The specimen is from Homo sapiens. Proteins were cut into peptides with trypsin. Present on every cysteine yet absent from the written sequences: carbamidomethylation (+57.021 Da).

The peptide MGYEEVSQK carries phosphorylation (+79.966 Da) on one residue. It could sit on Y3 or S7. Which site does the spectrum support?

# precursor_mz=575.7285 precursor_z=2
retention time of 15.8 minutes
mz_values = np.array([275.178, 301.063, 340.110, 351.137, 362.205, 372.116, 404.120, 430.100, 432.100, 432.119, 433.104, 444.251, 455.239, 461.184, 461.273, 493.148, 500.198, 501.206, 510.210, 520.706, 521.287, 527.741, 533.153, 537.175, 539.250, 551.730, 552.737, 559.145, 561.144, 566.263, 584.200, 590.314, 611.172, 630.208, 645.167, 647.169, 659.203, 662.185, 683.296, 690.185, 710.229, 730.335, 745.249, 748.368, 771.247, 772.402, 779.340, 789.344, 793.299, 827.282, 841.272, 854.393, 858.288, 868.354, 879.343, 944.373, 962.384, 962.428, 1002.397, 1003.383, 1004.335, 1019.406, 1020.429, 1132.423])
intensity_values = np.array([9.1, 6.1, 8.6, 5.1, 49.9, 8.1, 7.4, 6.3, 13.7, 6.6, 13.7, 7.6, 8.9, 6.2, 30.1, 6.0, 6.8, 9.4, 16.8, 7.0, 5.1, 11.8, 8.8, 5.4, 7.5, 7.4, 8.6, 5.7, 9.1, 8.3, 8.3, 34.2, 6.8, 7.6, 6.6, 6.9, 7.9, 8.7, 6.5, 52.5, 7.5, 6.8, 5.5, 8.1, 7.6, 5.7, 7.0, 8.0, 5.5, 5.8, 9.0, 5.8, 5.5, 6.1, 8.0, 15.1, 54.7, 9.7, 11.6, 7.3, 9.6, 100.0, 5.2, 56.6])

The modification resides on Y3; written in full, MGY[Phospho]EEVSQK. Evidence: y3 at 362.205, y5 at 590.314 and b5 at 690.185. Fits Y3. Does not fit S7.

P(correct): 99%
Labelled peaks: 362.205 y3, 461.273 y4, 590.314 y5, 962.384 y7, 1019.406 y8, 510.210 y8^2+, 432.100 b3, 561.144 b4, 690.185 b5, 1004.335 b8, 444.251 y4-NH3, 944.373 y7-H2O, 1002.397 y8-NH3, 501.206 y8-H2O^2+, 771.247 b6-H2O, 858.288 b7-H2O, 662.185 a5, 430.100 int GY[Phospho]E, 559.145 int GY[Phospho]EE